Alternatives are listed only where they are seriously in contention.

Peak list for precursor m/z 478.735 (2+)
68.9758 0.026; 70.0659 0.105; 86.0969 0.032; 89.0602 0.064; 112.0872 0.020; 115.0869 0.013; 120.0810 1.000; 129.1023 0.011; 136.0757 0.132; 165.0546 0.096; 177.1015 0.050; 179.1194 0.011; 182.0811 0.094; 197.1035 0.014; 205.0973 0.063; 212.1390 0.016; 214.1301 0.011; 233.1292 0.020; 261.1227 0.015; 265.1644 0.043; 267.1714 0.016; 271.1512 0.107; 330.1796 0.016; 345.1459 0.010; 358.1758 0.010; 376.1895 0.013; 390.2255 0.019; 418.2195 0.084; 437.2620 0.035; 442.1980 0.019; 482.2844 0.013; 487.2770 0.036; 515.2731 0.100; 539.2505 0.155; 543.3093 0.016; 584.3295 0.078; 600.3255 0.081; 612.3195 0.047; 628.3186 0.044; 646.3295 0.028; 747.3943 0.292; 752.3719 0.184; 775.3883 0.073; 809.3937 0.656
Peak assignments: 182.0811 (y1), 345.1459 (y2), 442.1980 (y3), 539.2505 (y4), 752.3719 (y6), 809.3937 (y7), 205.0973 (b2), 418.2195 (b4), 515.2731 (b5), 612.3195 (b6), 775.3883 (b7), 177.1015 (a2), 390.2255 (a4), 487.2770 (a5), 584.3295 (a6), 747.3943 (a7), 214.1301 (internal GR), 233.1292 (internal PY-CO), 261.1227 (internal PY), 271.1512 (internal GGR), 358.1758 (internal PPY), 70.0659 (immonium P), 112.0872 (immonium R-NH3), 120.0810 (immonium F), 136.0757 (immonium Y)
Hits:
  FGGRPPYY - 0.99
Modifications: none
Share of listed intensity explained: 85%
Bond coverage: 6 of 7
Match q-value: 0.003
From protein: Enamelin (ENAM, Q9NRM1)
Taxon: Homo sapiens
Measured neutral mass: 955.455 Da
Order not fixed by the main ion series: G3-R4

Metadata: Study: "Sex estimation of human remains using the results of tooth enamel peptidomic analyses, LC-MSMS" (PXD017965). organism=Homo sapiens. Sample conditions: material: tooth enamel (archaeological remains). Protease digestion: not performed. The mass spectrometer used for acquisition was Q Exactive.